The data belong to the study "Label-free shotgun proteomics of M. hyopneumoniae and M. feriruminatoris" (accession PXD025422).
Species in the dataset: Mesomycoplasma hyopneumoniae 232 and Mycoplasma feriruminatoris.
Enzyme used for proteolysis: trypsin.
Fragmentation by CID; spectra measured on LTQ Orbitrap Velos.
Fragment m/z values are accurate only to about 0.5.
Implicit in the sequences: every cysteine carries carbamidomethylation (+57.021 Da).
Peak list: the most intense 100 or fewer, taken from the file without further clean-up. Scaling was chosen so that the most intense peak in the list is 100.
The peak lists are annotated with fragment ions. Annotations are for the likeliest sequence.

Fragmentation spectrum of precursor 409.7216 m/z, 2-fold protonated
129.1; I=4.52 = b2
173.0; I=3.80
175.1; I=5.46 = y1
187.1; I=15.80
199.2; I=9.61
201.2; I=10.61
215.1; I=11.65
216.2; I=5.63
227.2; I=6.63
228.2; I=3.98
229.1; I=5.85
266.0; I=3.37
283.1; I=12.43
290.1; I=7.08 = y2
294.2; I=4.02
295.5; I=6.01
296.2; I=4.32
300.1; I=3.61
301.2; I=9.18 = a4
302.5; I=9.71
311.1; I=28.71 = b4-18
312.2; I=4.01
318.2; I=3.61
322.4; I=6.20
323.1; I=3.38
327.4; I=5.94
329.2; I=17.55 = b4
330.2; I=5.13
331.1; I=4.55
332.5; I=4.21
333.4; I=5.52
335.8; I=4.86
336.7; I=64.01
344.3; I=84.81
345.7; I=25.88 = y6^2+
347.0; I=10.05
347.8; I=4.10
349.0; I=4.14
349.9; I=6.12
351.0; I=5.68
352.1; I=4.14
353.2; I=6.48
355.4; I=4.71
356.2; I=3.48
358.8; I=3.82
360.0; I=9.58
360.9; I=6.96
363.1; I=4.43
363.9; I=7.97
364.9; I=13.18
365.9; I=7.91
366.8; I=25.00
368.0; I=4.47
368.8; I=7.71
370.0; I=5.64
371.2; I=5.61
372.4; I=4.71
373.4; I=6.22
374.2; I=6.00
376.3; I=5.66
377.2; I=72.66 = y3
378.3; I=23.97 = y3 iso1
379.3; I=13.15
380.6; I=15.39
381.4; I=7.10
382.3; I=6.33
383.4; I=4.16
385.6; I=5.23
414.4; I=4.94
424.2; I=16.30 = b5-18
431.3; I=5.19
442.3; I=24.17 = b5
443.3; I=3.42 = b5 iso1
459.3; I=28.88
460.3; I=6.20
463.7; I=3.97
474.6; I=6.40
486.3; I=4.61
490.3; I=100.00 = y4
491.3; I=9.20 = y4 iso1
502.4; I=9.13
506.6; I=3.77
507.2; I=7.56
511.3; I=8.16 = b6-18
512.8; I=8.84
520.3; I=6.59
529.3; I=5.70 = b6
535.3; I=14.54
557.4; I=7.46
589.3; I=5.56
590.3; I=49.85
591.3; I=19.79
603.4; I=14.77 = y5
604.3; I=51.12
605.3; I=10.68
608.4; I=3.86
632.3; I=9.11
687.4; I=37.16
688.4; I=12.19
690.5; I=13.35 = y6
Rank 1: GASLISDR (0.99)
Formula: C33H59N11O13; Explained intensity: 31%; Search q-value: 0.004; Species: Bos taurus; Peptide ends: one end was not made by the enzyme